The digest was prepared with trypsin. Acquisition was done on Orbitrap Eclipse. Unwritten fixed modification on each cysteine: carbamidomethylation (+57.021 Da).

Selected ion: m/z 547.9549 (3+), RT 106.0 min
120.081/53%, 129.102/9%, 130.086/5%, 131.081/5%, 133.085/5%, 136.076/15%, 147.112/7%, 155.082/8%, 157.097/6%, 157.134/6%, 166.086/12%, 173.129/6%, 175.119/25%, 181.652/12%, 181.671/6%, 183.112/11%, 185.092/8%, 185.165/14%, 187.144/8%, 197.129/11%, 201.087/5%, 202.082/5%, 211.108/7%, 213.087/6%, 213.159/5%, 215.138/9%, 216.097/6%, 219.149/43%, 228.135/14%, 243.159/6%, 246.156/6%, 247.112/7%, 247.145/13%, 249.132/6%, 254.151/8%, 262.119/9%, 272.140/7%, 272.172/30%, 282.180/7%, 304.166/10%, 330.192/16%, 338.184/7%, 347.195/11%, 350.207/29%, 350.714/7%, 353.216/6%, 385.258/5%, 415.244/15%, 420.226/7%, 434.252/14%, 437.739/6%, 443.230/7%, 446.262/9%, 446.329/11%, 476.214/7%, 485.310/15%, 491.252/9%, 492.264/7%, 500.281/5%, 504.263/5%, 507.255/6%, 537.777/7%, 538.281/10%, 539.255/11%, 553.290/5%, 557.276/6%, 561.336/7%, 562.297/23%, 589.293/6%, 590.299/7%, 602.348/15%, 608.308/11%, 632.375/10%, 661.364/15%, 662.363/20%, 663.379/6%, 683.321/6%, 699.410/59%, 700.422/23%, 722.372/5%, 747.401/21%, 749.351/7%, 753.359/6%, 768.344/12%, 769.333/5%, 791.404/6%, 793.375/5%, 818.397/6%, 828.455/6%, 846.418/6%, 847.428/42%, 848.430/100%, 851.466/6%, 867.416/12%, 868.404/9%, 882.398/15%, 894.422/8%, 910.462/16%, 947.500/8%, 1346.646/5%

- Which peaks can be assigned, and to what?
  y1 +K	147.112
y3 +AE	347.195
y4 +V	446.262
y6 +GV	602.348
y7 +P	699.410
y7²⁺	350.207
y8 +E	828.455
b4	443.230
b5 +N	557.276
y1-H2O	129.102
y1-NH3	130.086
b5-H2O	539.255
b7-H2O	683.321
a2	197.129
immonium F	120.081

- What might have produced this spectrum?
  [Gln->pyro-Glu]-QIAFNSGLEPGVVAEK - secure